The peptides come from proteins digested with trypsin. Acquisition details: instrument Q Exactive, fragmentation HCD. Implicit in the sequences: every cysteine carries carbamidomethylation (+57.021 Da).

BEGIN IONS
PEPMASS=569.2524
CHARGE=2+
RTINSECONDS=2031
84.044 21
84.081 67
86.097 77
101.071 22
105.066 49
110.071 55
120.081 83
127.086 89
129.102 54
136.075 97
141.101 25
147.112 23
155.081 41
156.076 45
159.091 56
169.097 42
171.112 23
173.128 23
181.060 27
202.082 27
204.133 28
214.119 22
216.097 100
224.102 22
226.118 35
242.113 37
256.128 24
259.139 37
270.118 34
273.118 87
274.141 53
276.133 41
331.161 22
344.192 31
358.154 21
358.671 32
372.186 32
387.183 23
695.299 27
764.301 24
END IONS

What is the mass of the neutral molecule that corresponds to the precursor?
The value is 1136.490 Da, the product of (m/z − 1.00728) and 2.

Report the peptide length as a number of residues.
11 amino acid residues.

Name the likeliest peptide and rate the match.
SQGVFQCGPAS
Estimated probability: 99%

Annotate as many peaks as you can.
ion	m/z
b2	216.097
b3	273.118
immonium F	120.081
y3	274.141
internal-GPA	226.118
b4	372.186
a4	344.192
y3-H2O	256.128
immonium Q	101.071
y4	331.161
immonium Q-NH3	84.044

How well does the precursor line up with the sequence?
The expected m/z is 569.2533, making the error -1.6 ppm.

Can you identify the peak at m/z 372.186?
The peak at m/z 372.186 belongs to b4, i.e. the first 4 residues (SQGV), charge 1+.

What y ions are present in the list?
y3 and y4.